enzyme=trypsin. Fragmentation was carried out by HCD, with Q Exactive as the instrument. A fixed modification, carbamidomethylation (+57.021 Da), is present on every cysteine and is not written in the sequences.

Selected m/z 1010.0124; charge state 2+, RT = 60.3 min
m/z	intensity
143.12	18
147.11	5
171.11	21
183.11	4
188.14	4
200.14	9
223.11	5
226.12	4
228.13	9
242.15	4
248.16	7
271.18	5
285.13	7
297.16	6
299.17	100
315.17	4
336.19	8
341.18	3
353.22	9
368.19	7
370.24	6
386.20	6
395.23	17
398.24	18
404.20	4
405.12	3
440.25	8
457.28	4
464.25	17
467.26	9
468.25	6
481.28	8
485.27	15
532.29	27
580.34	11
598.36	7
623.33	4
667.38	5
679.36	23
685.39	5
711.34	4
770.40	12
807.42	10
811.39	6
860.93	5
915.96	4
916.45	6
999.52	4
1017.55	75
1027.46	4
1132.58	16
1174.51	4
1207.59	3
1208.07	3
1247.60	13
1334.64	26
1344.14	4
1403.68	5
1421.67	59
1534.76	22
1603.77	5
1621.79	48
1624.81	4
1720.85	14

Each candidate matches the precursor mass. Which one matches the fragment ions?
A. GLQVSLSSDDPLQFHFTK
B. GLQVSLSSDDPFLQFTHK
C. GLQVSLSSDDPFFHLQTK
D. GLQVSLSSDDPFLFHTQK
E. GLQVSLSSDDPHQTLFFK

Candidate A: GLQVSLSSDDPLQFHFTK. The b and y ion matches total 24 for A, 19 for B, 19 for C, 18 for D and 18 for E.

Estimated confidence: 99%
Ion assignments: 147.11 = y1 | 248.16 = y2 | 395.23 = y3 | 532.29 = y4 | 679.36 = y5 | 807.42 = y6 | 1017.55 = y8 | 1132.58 = y9 | 1247.60 = y10 | 1334.64 = y11 | 1421.67 = y12 | 711.34 = y12++ | 1534.76 = y13 | 1621.79 = y14 | 811.39 = y14++ | 1720.85 = y15 | 860.93 = y15++ | 171.11 = b2 | 299.17 = b3 | 398.24 = b4 | 485.27 = b5 | 598.36 = b6 | 685.39 = b7 | 1624.81 = b15 | 1603.77 = y14-H2O | 915.96 = y16-H2O++ | 916.45 = y16-NH3++ | 467.26 = b5-H2O | 468.25 = b5-NH3 | 580.34 = b6-H2O | 667.38 = b7-H2O | 143.12 = a2 | 271.18 = a3 | 370.24 = a4 | 457.28 = a5 | 200.14 = internal QV-CO | 228.13 = internal QV | 242.15 = internal LQ | 285.13 = internal FH | 297.16 = internal QVS-H2O | 315.17 = internal QVS | 405.12 = internal SSDD | 623.33 = internal PLQFH | 770.40 = internal PLQFHF